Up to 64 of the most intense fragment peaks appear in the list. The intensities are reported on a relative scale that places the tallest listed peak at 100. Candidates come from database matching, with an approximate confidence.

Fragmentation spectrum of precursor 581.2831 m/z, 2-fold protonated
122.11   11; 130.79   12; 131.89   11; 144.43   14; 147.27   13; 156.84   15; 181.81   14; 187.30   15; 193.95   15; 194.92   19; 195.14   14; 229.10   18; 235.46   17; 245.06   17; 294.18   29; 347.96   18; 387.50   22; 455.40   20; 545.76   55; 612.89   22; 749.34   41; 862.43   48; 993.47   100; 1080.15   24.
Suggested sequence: APMIDNPEFK
Confidence in the match: 0.99
Formula: C52H80N12O16S
Calculated mass: 1160.5536 Da
Precursor error: -1.7 ppm
Explained intensity: 50%
Bond coverage: 5 of 9
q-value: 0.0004
Marked peaks: y2 +FK 294.18, y6 749.34, y7 +I 862.43, y8 +M 993.47, y9++ +P 545.76, int(PM) 229.10

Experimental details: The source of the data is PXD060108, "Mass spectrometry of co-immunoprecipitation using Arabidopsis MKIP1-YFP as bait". Sample species: Arabidopsis thaliana. Recorded for this sample: strain: Col-0; extract: anti-YFP co-immunoprecipitate. The digestion used trypsin. What were the spectra measured on? Q Exactive. Peaks come from MaxQuant's processed lists, in which most multiply charged fragments are given as 1+.